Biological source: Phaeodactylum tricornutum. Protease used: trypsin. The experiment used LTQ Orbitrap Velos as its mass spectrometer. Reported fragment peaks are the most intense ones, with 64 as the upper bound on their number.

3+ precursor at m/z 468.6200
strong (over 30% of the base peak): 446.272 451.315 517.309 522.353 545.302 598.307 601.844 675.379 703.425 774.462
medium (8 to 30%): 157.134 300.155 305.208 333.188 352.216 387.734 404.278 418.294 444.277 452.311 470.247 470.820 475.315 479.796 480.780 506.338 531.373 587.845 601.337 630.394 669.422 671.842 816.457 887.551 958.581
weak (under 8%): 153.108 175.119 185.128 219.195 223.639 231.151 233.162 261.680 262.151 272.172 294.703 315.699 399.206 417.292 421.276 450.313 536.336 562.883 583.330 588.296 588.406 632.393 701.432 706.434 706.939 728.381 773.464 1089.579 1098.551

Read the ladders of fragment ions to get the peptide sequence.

The 3+ precursor ion, m/z 468.6200, has neutral mass 1402.838 Da.

We read the y series from the C-terminus, starting from water plus a proton (19.018):
y1 175.119: +156.101 = R
y2 262.151: +87.032 = S
y3 333.188: +71.037 = A
y4 446.272: +113.084 = L/I
y5 517.309: +71.037 = A
y6 630.394: +113.085 = L/I
y7 701.432: +71.038 = A
y8 816.457: +115.025 = D
Final y -> MH+: 587.39 = unidentified residues

Reading from the N-terminal end, the b series starts at a proton (1.007):
b1 404.278: +403.271 = V with the terminal +304.21
b2 475.315: +71.037 = A
b3 588.406: +113.091 = L/I
b4 703.425: +115.019 = D
b5 774.462: +71.037 = A
b6 887.551: +113.089 = L/I
b7 958.581: +71.030 = A

We match the spectrum to (+304.21)-VALDAIALASR, calculated mass 1402.845 Da. Note that the steps do not separate L from I.

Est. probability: 99%
Identified fragments: {"175.119": "y1 +R", "262.151": "y2 +S", "333.188": "y3 +A", "446.272": "y4 +L", "223.639": "y4^2", "517.309": "y5 +A", "630.394": "y6 +I", "315.699": "y6^2", "701.432": "y7 +A", "816.457": "y8 +D", "404.278": "b1 +(+304.21)-V", "475.315": "b2 +A", "588.406": "b3 +L", "703.425": "b4 +D", "774.462": "b5 +A", "887.551": "b6 +I", "958.581": "b7 +A", "300.155": "ALD internal"}